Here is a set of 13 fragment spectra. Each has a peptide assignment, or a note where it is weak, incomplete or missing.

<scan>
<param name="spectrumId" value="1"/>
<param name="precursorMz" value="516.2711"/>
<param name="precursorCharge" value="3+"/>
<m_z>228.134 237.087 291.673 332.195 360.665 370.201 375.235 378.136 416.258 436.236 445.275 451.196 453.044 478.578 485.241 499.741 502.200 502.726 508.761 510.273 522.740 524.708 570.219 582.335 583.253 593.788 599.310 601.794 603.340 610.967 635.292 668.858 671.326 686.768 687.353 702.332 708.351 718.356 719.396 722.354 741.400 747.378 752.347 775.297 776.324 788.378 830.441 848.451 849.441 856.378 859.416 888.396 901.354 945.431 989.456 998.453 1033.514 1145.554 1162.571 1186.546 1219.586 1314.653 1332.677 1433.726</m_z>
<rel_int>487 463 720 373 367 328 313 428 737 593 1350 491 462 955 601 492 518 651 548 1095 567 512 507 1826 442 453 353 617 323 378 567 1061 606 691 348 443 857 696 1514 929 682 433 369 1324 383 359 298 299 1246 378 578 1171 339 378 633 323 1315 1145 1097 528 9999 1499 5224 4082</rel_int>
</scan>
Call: LTIGEGQQ(deam)HHLGGAK
Probability correct: 0.75
Could also be: LTIGEGQ(deam)QHHLGGAK 0.25
The site of the modification is ambiguous.
Protein's organism: Homo sapiens; Precursor neutral mass: 1545.791 Da
Peak identities, taking the likeliest candidate:
m/z 332.195: y(4)
m/z 445.275: y(5)
m/z 582.335: y(6)
m/z 291.673: y(6)^2+
m/z 719.396: y(7)
m/z 848.451: y(8)
m/z 1033.514: y(10)
m/z 1162.571: y(11)
m/z 1219.586: y(12)
m/z 1332.677: y(13)
m/z 1433.726: y(14)
m/z 478.578: y(14)^3+
m/z 1145.554: y(11)-NH3
m/z 1314.653: y(13)-H2O
m/z 708.351: y(14)-H2O^2+
m/z 599.310: b(11)-H2O^2+
m/z 510.273: precursor-H2O^3+
m/z 228.134: int. LGG

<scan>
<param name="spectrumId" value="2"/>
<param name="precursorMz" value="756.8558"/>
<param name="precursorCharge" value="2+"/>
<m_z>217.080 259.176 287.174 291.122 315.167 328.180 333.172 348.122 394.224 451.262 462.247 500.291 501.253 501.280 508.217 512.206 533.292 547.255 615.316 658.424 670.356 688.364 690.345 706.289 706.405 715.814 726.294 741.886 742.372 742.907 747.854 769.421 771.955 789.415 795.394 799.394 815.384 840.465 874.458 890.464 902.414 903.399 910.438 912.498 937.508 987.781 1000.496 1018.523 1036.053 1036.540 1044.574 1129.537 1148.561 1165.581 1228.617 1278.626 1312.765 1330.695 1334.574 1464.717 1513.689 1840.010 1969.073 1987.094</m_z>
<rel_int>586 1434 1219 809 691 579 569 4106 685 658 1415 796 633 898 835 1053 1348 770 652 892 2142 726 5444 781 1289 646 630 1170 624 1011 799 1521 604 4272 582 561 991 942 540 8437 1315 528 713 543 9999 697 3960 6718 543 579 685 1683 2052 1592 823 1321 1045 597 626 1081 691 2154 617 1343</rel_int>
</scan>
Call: no peptide assigned
Precursor neutral mass: 1511.697 Da

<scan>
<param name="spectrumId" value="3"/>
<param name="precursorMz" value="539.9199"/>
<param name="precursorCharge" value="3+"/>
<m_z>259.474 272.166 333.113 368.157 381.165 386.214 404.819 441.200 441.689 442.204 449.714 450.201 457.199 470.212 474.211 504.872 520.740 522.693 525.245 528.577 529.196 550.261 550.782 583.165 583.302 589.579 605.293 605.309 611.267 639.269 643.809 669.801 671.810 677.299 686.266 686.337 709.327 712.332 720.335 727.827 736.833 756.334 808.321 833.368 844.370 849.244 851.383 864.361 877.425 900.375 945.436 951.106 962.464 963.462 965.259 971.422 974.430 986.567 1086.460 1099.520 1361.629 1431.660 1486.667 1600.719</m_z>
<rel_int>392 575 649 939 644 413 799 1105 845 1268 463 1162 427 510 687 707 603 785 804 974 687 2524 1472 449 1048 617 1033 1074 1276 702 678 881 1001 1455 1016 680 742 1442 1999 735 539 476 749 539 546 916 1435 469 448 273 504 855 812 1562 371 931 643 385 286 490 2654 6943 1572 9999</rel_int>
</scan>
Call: WANFHLEN(deam)SGWQK
Probability correct: 0.85
Could also be: none
Modified residues: deamidation on N8; Theoretical neutral mass: 1616.7372 Da; Protein's organism: Homo sapiens; Precursor neutral mass: 1616.738 Da; Order taken from the database: A2-F4, L6-E7, S9-K13
Peak identities:
m/z 605.309: y(5)
m/z 720.335: y(6)
m/z 962.464: y(8)
m/z 1099.520: y(9)
m/z 550.261: y(9)^2+
m/z 1431.660: y(12)
m/z 449.714: b(7)^2+
m/z 945.436: y(8)-NH3
m/z 671.810: y(11)-H2O^2+
m/z 639.269: b(5)-NH3
m/z 441.200: b(7)-NH3^2+
m/z 470.212: int. ANFH

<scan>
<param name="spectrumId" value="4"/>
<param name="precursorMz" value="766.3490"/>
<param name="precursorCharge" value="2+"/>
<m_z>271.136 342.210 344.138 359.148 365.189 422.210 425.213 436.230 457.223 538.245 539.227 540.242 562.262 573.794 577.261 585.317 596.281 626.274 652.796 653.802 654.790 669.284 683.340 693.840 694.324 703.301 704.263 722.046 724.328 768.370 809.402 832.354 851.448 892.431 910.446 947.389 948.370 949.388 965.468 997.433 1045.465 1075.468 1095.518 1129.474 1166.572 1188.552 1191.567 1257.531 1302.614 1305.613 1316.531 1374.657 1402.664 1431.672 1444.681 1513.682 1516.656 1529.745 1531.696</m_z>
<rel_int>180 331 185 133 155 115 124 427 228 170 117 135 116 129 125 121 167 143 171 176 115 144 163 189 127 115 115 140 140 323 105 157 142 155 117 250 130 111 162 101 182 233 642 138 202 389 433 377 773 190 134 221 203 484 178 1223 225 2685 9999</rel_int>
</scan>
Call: EVDLKDYEDQQK with a sodium ion in place of a proton (+21.982 Da); the site is not settled
Probability correct: 0.40
Could also be: none
Precursor neutral mass: 1530.683 Da
Peak identities:
m/z 540.242: y(4)
m/z 669.284: y(5)
m/z 832.354: y(6)
m/z 947.389: y(7)
m/z 1075.468: y(8)
m/z 538.245: y(8)^2+
m/z 1188.552: y(9)
m/z 1402.664: y(11)
m/z 457.223: b(4)
m/z 585.317: b(5)
m/z 1129.474: b(9)
m/z 1257.531: b(10)
m/z 683.340: b(6)-NH3
m/z 1531.696: precursor

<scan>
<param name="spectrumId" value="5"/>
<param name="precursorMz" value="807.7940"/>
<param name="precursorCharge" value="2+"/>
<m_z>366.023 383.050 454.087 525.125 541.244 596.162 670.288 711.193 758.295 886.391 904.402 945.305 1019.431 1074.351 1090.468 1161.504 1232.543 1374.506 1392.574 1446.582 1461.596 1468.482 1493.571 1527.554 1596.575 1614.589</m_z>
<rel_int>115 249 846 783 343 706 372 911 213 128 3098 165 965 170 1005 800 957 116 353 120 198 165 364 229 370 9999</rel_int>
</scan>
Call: C(cys)C(cam)AAADPHEC(cam)YAK
Probability correct: 0.90
Could also be: none
Modified residues: cysteinylation on C1, carbamidomethylation on C2 and carbamidomethylation on C10; Theoretical neutral mass: 1613.5731 Da; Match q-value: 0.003; Protein's organism: Homo sapiens; Precursor neutral mass: 1613.573 Da; Order taken from the database: P7-H8, C10-A12
Peak identities:
m/z 541.244: y(4)
m/z 670.288: y(5)
m/z 904.402: y(7)
m/z 1019.431: y(8)
m/z 1090.468: y(9)
m/z 1161.504: y(10)
m/z 1232.543: y(11)
m/z 1392.574: y(12)
m/z 383.050: b(2)
m/z 454.087: b(3)
m/z 525.125: b(4)
m/z 596.162: b(5)
m/z 711.193: b(6)
m/z 945.305: b(8)
m/z 1074.351: b(9)
m/z 1468.482: b(12)
m/z 886.391: y(7)-H2O
m/z 1614.589: precursor
m/z 758.295: int. PHEC(cam)YA

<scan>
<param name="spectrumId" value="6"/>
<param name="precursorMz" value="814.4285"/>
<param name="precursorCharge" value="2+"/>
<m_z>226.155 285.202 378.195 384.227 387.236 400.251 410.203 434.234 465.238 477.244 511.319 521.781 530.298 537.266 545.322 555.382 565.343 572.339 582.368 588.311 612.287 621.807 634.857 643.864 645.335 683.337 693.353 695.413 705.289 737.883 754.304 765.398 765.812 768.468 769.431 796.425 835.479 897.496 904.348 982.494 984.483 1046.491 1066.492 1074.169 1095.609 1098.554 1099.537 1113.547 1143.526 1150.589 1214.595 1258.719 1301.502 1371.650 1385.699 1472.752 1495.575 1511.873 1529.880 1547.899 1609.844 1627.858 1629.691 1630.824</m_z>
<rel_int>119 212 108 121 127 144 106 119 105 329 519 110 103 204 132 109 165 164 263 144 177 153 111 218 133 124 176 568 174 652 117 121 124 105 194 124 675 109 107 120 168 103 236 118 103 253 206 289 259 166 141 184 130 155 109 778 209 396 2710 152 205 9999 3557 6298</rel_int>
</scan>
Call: KRPSLPSS(ph)PSPGLPK
Probability correct: 0.40
Could also be: KRPSLPS(ph)SPSPGLPK 0.25
The site of the modification is ambiguous.
Precursor neutral mass: 1626.842 Da
Peak identities, taking the likeliest candidate:
m/z 511.319: y(5)
m/z 695.413: y(7)
m/z 1046.491: y(10)
m/z 285.202: b(2)
m/z 582.368: b(5)
m/z 1214.595: b(11)
m/z 226.155: y(2)-H2O
m/z 565.343: b(5)-NH3
m/z 835.479: b(8)-H3PO4
m/z 1099.537: b(10)-H2O
m/z 643.864: b(13)-H3PO4^2+
m/z 1627.858: precursor

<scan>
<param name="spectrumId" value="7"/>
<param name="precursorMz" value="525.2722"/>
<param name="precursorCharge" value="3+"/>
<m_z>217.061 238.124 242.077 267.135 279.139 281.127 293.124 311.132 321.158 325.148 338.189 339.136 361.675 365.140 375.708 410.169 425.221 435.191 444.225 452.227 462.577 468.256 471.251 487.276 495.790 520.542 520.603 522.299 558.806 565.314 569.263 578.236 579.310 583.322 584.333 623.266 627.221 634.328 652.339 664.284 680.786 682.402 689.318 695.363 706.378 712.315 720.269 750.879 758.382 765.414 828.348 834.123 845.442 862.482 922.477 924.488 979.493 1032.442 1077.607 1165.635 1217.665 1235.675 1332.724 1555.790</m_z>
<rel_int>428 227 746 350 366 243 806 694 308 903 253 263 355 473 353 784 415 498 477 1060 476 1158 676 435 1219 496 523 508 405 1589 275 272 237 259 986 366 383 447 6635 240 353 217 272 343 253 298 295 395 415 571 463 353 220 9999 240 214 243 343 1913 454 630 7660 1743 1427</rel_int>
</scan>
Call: GD(-h2o)SPASSKPISINYR
Probability correct: 0.50
Could also be: GDS(-h2o)PASSKPISINYR 0.25; GDSPAS(-h2o)SKPISINYR 0.15
The site of the modification is ambiguous.
Protein's organism: Homo sapiens; Precursor neutral mass: 1572.795 Da
Peak identities, taking the likeliest candidate:
m/z 452.227: y(3)
m/z 565.314: y(4)
m/z 652.339: y(5)
m/z 765.414: y(6)
m/z 862.482: y(7)
m/z 495.790: y(8)^2+
m/z 1077.607: y(9)
m/z 1235.675: y(11)
m/z 1332.724: y(12)
m/z 242.077: b(3)
m/z 339.136: b(4)
m/z 410.169: b(5)
m/z 712.315: b(8)
m/z 922.477: b(10)
m/z 321.158: y(2)-NH3
m/z 435.191: y(3)-NH3
m/z 634.328: y(5)-H2O
m/z 845.442: y(7)-NH3
m/z 487.276: y(8)-NH3^2+
m/z 1217.665: y(11)-H2O

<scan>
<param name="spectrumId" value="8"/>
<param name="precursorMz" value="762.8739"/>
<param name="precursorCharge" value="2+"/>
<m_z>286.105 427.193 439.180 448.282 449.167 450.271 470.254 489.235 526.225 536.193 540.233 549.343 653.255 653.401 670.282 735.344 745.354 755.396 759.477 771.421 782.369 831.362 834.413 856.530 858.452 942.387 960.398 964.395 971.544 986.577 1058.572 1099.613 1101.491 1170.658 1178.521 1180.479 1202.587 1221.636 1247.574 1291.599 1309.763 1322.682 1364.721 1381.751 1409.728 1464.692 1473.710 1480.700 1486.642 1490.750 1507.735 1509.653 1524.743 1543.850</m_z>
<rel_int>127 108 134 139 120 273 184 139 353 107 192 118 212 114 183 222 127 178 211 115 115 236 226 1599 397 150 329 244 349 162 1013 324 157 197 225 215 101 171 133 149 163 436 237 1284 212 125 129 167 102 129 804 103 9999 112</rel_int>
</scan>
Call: unknown
Precursor neutral mass: 1523.733 Da

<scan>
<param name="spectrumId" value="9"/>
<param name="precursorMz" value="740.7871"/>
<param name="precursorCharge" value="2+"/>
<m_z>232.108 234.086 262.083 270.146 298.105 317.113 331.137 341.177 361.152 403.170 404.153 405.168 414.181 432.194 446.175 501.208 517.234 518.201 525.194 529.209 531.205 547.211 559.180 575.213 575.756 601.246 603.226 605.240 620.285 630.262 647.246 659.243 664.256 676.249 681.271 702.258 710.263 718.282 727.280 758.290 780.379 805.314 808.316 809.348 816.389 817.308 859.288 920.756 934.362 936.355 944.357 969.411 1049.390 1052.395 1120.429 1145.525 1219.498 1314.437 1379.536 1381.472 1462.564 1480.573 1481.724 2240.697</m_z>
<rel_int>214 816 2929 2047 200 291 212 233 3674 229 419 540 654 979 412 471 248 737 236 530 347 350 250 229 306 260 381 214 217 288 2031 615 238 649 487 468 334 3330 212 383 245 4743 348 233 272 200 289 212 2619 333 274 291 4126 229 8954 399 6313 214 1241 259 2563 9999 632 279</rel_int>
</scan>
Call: TC(cam)VADESAENC(cam)D(-h2o)K
Probability correct: 0.90
Could also be: none
Modified residues: carbamidomethylation on C2, carbamidomethylation on C11 and dehydration on D12; Theoretical neutral mass: 1479.5606 Da; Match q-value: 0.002; Protein's organism: Homo sapiens; Precursor neutral mass: 1479.560 Da; Order taken from the database: C11-K13
Peak identities:
m/z 404.153: y(3)
m/z 518.201: y(4)
m/z 647.246: y(5)
m/z 718.282: y(6)
m/z 805.314: y(7)
m/z 934.362: y(8)
m/z 1049.390: y(9)
m/z 525.194: y(9)^2+
m/z 1120.429: y(10)
m/z 1219.498: y(11)
m/z 1379.536: y(12)
m/z 262.083: b(2)
m/z 361.152: b(3)
m/z 432.194: b(4)
m/z 547.211: b(5)
m/z 676.249: b(6)
m/z 601.246: y(11)-H2O^2+
m/z 681.271: y(12)-H2O^2+
m/z 414.181: b(4)-H2O
m/z 529.209: b(5)-H2O
m/z 1480.573: precursor

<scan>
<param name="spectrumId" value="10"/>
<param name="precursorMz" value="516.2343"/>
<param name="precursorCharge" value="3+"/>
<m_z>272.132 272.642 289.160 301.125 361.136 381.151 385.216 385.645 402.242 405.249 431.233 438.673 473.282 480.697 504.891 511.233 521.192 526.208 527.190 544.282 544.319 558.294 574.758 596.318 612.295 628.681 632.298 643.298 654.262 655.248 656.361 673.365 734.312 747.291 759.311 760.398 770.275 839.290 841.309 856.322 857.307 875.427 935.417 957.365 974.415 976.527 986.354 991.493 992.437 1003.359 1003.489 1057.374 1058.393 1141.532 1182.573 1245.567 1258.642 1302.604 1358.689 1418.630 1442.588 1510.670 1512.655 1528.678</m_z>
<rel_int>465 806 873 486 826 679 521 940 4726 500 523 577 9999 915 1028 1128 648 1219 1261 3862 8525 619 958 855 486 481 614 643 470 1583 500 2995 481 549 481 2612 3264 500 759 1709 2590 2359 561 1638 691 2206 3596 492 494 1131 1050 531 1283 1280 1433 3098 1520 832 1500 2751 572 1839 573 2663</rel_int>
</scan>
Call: QN(deam)YHQDSEAAINR
Probability correct: 0.95
Could also be: none
Modified residues: deamidation on N2; Theoretical neutral mass: 1545.6808 Da; Protein's organism: Homo sapiens; Precursor neutral mass: 1545.681 Da; Order taken from the database: N2-H4, N12-R13
Peak identities:
m/z 289.160: y(2)
m/z 402.242: y(3)
m/z 473.282: y(4)
m/z 544.319: y(5)
m/z 673.365: y(6)
m/z 760.398: y(7)
m/z 875.427: y(8)
m/z 1003.489: y(9)
m/z 1418.630: y(12)
m/z 1003.359: b(8)
m/z 272.132: y(2)-NH3
m/z 385.216: y(3)-NH3
m/z 643.298: y(11)-H2O^2+
m/z 526.208: b(4)-H2O
m/z 527.190: b(4)-NH3
m/z 654.262: b(5)-H2O
m/z 655.248: b(5)-NH3
m/z 770.275: b(6)-NH3
m/z 385.645: b(6)-NH3^2+
m/z 856.322: b(7)-H2O
m/z 857.307: b(7)-NH3
m/z 986.354: b(8)-NH3
m/z 1057.374: b(9)-NH3
m/z 381.151: int. HQD

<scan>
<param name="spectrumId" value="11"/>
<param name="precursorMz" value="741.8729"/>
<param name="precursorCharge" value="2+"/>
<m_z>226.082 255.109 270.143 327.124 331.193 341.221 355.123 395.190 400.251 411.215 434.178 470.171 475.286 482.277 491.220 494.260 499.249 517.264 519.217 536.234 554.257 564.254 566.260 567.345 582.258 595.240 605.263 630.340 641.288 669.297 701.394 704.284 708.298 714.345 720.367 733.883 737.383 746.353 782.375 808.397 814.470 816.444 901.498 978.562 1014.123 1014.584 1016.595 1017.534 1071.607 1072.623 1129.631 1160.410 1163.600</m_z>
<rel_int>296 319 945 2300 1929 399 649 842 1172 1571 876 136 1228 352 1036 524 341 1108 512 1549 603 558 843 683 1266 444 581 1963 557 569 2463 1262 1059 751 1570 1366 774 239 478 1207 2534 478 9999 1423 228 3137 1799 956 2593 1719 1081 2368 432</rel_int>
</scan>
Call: D(-h2o)AGEGGLSLAIEGPSK
Probability correct: 0.70
Could also be: DAGE(-h2o)GGLSLAIEGPSK 0.20
The site of the modification is ambiguous.
Protein's organism: Homo sapiens; Precursor neutral mass: 1481.731 Da
Peak identities, taking the likeliest candidate:
m/z 331.193: y(3)
m/z 517.264: y(5)
m/z 630.340: y(6)
m/z 701.394: y(7)
m/z 814.470: y(8)
m/z 901.498: y(9)
m/z 1014.584: y(10)
m/z 1071.607: y(11)
m/z 226.082: b(3)
m/z 355.123: b(4)
m/z 582.258: b(7)
m/z 669.297: b(8)
m/z 782.375: b(9)
m/z 499.249: y(5)-H2O
m/z 554.257: a(7)
m/z 641.288: a(8)

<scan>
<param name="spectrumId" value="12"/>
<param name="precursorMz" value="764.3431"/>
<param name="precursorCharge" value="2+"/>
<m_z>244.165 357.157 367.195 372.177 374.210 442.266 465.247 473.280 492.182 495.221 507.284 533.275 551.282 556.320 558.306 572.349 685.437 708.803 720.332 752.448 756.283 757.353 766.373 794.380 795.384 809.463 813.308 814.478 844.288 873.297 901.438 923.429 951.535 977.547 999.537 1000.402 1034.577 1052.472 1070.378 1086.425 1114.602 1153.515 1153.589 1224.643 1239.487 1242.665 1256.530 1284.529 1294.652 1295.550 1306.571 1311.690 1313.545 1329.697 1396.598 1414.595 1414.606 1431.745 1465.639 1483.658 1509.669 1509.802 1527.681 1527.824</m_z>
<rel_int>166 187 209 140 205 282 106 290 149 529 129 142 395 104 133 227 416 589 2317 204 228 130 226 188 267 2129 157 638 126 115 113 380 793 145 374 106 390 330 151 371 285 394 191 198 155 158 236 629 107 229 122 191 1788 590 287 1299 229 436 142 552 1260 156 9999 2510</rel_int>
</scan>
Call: ITC(cam)TEEGWSPTPK with a sodium ion in place of a proton (+21.982 Da); the site is not settled
Probability correct: 0.90
Could also be: none
Precursor neutral mass: 1526.672 Da
Peak identities:
m/z 244.165: y(2)
m/z 442.266: y(4)
m/z 901.438: y(8)
m/z 1052.472: y(9)
m/z 1153.515: y(10)
m/z 1313.545: y(11)
m/z 1414.595: y(12)
m/z 756.283: b(6)
m/z 813.308: b(7)
m/z 1086.425: b(9)
m/z 1284.529: b(11)
m/z 1295.550: y(11)-H2O
m/z 1396.598: y(12)-H2O
m/z 357.157: b(3)-H2O
m/z 1256.530: a(11)
m/z 1527.681: precursor

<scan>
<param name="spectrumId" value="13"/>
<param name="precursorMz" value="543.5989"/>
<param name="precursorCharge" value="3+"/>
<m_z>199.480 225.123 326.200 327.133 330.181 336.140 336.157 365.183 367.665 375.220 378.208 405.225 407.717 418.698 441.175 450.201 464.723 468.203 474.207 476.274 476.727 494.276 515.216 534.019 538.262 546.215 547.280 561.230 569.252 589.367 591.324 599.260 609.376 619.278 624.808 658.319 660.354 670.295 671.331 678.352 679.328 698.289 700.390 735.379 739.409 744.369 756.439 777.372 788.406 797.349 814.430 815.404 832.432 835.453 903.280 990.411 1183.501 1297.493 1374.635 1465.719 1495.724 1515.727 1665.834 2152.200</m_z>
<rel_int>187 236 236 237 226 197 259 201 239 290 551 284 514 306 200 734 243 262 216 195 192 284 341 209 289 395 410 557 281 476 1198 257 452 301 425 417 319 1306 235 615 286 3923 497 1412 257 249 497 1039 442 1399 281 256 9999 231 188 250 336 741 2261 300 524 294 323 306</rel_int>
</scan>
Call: (+26)-YNEQHVPGSPFTAR
Probability correct: 0.85
Could also be: none
Modified residues: an acetaldehyde adduct on the N-terminus; Theoretical neutral mass: 1627.7743 Da; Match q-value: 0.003; Protein's organism: Homo sapiens; Precursor neutral mass: 1627.775 Da; Order taken from the database: Y1-Q4, F11-R14
Peak identities:
m/z 494.276: y(4)
m/z 591.324: y(5)
m/z 678.352: y(6)
m/z 735.379: y(7)
m/z 832.432: y(8)
m/z 561.230: b(4)
m/z 698.289: b(5)
m/z 797.349: b(6)
m/z 330.181: y(3)-NH3
m/z 815.404: y(8)-NH3
m/z 407.717: y(8)-H2O^2+
m/z 670.295: a(5)

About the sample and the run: The sample was taken from Homo sapiens. Protein cleavage by trypsin. The peptides were measured on timsTOF Pro. Fragments with a clear isotope pattern were recalculated as singly charged ions.